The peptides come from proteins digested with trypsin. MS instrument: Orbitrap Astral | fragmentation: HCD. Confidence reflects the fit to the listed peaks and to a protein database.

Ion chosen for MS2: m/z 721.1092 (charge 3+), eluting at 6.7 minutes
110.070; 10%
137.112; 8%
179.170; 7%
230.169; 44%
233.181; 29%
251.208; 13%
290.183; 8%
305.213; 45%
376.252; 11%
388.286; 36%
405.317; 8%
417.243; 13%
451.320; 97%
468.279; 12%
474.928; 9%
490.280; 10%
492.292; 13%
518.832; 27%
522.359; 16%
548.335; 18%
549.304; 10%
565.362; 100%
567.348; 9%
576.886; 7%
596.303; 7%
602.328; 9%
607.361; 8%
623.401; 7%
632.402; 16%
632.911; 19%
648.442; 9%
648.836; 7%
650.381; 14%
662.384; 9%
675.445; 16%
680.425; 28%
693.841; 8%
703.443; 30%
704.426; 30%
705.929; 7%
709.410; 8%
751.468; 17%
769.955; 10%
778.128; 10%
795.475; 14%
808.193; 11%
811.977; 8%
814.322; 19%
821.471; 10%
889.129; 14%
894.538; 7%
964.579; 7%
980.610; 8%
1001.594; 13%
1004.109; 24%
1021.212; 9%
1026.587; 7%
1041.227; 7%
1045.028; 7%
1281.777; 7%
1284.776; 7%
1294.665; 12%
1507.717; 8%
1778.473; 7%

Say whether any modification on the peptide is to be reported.
Yes. Present: a TMTpro tag on the N-terminus, a TMTpro tag on K2 and a TMTpro tag on K12.

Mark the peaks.
451.32: y(1) | 522.36: y(2) | 623.40: y(3) | 680.43: y(4) | 751.47: y(5) | 1026.59: y(7) | 376.25: b(1) | 518.83: b(4)^2 | 632.40: b(6)^2 | 705.93: b(7)^2 | 769.96: b(9)^2 | 811.98: b(10)-NH3^2 | 305.21: whole tag

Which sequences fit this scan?
* [TMTpro]-AK[TMTpro]LDVQFAGTAK[TMTpro] - confident, 99%

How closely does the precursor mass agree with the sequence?
A theoretical m/z of 721.1102 puts the error at -1.4 ppm.

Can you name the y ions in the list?
y1, y2, y3, y4, y5 and y7.